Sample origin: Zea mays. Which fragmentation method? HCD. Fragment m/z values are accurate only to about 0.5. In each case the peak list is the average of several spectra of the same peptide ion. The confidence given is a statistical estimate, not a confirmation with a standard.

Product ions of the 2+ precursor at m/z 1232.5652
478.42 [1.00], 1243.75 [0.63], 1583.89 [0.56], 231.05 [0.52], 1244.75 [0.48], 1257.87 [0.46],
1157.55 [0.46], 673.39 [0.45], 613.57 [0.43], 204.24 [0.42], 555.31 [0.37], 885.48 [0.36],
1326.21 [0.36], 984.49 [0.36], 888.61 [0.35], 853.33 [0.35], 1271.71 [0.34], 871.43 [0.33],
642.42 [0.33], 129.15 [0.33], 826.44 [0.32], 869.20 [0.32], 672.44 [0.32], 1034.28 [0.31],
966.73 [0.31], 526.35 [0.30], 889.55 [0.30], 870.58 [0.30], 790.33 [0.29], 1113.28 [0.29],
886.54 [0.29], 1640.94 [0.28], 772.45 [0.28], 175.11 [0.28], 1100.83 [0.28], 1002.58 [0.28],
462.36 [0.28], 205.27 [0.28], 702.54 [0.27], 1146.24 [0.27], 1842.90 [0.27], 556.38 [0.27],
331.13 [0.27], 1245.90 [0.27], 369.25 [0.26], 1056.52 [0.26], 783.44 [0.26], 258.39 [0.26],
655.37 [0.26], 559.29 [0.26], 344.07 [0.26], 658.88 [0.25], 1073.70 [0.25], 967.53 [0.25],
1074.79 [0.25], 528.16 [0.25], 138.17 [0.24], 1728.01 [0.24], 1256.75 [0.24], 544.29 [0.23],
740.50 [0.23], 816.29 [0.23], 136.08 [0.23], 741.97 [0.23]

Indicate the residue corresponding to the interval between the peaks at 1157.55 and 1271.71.
Subtraction gives 114.16, which matches the residue mass of asparagine (N) (114.04).

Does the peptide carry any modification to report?
Yes, oxidation on M2 and oxidation on M5.

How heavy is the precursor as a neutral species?
2463.116 Da, where the mass equals 2 times (m/z − 1.00728).

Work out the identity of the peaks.
175.11: y1; 478.42: y4; 783.44: y14-H2O^2; 853.33: a9; 885.48: y7; 1100.83: y9; 1157.55: y10; 1271.71: y11; 1583.89: y14; 1640.94: y15; 1728.01: y16

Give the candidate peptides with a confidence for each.
GM[Oxidation]LSM[Oxidation]ANSGPNTNGSQFFITTTR (confidence 0.99)

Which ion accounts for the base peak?
It is y4 at m/z 478.42: the last 4 residues (TTTR), charge 1+.

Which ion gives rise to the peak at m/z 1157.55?
What appears at m/z 1157.55 is y10, namely the last 10 residues (GSQFFITTTR), charge 1+.

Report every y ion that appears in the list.
y1, y4, y7, y9, y10, y11, y14, y15 and y16.